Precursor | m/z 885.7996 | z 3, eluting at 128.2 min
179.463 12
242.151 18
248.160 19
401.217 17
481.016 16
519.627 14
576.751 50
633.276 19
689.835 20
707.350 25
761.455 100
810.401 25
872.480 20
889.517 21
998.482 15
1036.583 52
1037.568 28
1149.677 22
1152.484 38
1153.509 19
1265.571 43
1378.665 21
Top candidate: NVGH[Carbamidomethyl]EISENDLLQLFQPFGVITK - 25%; alternatively NVGHE[Carbamidomethyl]ISENDLLQLFQPFGVITK - 5%
Measured neutral mass: 2654.377 Da
Explained peaks, assuming the first:
y2	248.160
y7	761.455
y8	889.517
y9	1036.583
y10	1149.677
b6	707.350
b10	1152.484
b10^2	576.751
b11	1265.571
b12	1378.665
b12^2	689.835
b14^2	810.401
y8-NH3	872.480
LQ internal	242.151
PFGV internal	401.217

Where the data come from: The biological source of the sample is Arabidopsis thaliana. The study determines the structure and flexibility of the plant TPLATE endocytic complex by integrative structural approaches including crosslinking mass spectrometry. The protease used was trypsin.